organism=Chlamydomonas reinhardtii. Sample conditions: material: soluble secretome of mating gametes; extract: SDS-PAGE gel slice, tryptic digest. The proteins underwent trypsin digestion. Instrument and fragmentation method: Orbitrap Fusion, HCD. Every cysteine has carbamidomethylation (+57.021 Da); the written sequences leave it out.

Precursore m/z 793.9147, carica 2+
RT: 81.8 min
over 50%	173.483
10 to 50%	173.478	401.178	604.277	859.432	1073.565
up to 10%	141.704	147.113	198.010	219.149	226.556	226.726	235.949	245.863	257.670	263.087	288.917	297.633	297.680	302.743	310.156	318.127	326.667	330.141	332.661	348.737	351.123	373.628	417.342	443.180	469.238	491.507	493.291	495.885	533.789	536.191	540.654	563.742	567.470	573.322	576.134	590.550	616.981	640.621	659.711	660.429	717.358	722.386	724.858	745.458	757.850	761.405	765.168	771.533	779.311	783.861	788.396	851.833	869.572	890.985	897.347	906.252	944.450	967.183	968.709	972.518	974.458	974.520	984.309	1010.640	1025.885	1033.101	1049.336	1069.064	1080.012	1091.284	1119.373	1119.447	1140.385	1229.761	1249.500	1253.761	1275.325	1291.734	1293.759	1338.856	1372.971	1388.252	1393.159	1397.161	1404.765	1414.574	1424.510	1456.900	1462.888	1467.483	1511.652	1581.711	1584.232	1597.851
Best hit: NSGAAITIAALPCAEK
Confidence in the match: strong, 90%
Also possible: none
Mods: only the fixed ones
Elemental formula: C67H115N19O23S
Theoretical neutral mass: 1585.8134 Da
Matched intensity: 14%
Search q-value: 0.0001
Protein: Glucose-1-phosphate adenylyltransferase (STA6, Q9LLL6)
Assignments: 604.277 y5, 1073.565 y10, 859.432 y8, 401.178 b5, 330.141 b4, 972.518 y9, 717.358 y6, 788.396 y7, 147.113 y1